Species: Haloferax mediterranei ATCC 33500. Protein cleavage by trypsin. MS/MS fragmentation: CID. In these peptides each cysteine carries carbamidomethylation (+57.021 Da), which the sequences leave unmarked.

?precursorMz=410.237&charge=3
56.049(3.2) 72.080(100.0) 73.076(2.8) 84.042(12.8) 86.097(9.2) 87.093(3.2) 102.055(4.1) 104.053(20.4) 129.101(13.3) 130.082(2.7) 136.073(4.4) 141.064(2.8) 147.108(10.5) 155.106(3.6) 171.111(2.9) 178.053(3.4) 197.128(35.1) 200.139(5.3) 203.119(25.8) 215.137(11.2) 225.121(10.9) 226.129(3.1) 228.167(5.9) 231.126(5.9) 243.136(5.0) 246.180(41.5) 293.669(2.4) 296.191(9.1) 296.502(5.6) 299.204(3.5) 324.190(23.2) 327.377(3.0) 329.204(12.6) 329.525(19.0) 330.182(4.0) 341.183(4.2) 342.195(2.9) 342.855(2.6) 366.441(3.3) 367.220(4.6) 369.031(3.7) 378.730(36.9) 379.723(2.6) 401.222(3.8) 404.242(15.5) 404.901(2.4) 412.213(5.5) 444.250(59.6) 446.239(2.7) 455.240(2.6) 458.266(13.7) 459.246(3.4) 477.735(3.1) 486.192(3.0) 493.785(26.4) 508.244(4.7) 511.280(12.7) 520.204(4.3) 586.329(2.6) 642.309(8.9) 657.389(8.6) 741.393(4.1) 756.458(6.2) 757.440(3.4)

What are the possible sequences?
ELVMVAKPDVK [0.99]

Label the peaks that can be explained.
72.080: Imm-V
86.097: Imm-L/I
102.055: a1
104.053: Imm-M
129.101: y1-H2O
171.111: VA internal
200.139: AK internal
215.137: a2
225.121: b2-H2O
228.167: y2-H2O
243.136: b2
246.180: y2
296.502: y8³⁺
299.204: VAK internal
324.190: b3-H2O
329.204: y6²⁺
329.525: y9³⁺
330.182: VMV internal
341.183: KPD internal
367.220: y10³⁺
378.730: y7²⁺
401.222: VMVA internal
444.250: y8²⁺
455.240: b4-H2O
458.266: y4
493.785: y9²⁺
657.389: y6
756.458: y7